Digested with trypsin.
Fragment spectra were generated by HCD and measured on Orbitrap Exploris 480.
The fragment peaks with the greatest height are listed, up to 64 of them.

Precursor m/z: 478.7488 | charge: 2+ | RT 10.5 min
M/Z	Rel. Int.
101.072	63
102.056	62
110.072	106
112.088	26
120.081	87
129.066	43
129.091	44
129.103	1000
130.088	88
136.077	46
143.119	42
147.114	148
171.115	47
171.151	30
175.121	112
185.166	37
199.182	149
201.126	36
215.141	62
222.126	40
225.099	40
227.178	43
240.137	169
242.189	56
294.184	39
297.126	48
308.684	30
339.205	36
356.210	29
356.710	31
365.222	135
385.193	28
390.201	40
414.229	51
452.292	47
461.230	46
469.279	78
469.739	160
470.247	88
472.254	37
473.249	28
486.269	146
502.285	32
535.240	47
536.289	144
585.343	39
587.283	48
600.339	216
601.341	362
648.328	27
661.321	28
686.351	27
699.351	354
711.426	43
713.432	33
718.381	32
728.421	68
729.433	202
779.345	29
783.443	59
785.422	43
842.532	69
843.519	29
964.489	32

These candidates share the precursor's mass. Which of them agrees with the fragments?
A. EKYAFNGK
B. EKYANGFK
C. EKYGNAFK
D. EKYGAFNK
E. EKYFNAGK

C: EKYGNAFK. Counting the matched b and y ions gives 4 for A, 5 for B, 7 for C, 5 for D and 4 for E.

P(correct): 99%
Annotated peaks: 129.103 [y1-H2O]; 699.351 [y6]; 240.137 [y4^2]; 469.739 [precursor-H2O^2]; 147.114 [y1]; 536.289 [y5]; 365.222 [y3]; 130.088 [y1-NH3]; 120.081 [Imm-F]; 102.056 [a1]; 414.229 [y7^2]; 136.077 [Imm-Y]; 294.184 [y2]